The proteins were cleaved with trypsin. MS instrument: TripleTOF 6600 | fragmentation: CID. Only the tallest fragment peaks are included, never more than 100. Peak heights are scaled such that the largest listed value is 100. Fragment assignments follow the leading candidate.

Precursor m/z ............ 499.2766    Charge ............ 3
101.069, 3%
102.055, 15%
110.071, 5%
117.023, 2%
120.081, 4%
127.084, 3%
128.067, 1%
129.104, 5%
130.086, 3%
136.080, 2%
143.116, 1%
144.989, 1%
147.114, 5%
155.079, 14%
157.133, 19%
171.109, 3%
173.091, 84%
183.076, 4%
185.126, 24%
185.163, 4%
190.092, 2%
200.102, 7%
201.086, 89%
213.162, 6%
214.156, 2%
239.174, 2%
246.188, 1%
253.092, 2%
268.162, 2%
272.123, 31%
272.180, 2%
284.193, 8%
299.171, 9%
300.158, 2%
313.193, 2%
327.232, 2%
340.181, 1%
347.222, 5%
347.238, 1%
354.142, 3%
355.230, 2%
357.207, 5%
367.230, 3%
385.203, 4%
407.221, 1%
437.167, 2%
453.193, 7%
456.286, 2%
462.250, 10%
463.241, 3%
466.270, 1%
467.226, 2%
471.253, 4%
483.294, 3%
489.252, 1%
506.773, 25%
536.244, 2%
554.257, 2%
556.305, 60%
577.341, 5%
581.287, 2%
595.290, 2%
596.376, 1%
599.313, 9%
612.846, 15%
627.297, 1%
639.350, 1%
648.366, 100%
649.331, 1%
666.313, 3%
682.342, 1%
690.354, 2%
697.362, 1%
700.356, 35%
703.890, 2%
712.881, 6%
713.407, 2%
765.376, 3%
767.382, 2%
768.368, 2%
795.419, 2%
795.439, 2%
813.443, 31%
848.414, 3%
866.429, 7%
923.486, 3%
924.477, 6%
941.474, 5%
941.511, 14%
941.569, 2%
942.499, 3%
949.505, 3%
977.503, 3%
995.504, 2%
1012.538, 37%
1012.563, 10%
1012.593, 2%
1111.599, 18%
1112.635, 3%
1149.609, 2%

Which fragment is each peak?
| m/z | ion |
|---|---|
| 101.069 | immonium Q |
| 102.055 | immonium E |
| 110.071 | immonium H |
| 130.086 | y_1-NH3 |
| 147.114 | y_1 |
| 157.133 | int(AI-CO) |
| 173.091 | a_2 |
| 183.076 | b_2-H2O |
| 185.126 | int(AI) |
| 200.102 | int(AQ) |
| 201.086 | b_2 |
| 253.092 | int(HD) |
| 272.123 | b_3 |
| 284.193 | int(AIV) |
| 299.171 | int(VAQ) |
| 300.158 | y_5(2+) |
| 347.222 | y_3 |
| 354.142 | int(THD) |
| 355.230 | int(AIVA) |
| 385.203 | b_4 |
| 407.221 | y_7(2+) |
| 462.250 | y_4 |
| 466.270 | b_5-H2O |
| 467.226 | int(ITHD) |
| 471.253 | y_8(2+) |
| 506.773 | y_9(2+) |
| 556.305 | y_10(2+) |
| 599.313 | y_5 |
| 612.846 | y_11(2+) |
| 639.350 | y_12-H2O(2+) |
| 648.366 | y_12(2+) |
| 682.342 | y_6-H2O |
| 700.356 | y_6 |
| 703.890 | y_13-H2O(2+) |
| 712.881 | y_13(2+) |
| 795.439 | y_7-H2O |
| 813.443 | y_7 |
| 923.486 | y_8-H2O |
| 924.477 | y_8-NH3 |
| 941.511 | y_8 |
| 995.504 | y_9-NH3 |
| 1012.538 | y_9 |
| 1111.599 | y_10 |

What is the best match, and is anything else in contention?
AEAIVAQITHDTVK
Confidence: secure, 99%

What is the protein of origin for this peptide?
peroxidase (G4B88_019761, A0A7J6HUI7), residues 568 to 581 (other genes whose proteins hold it: 1).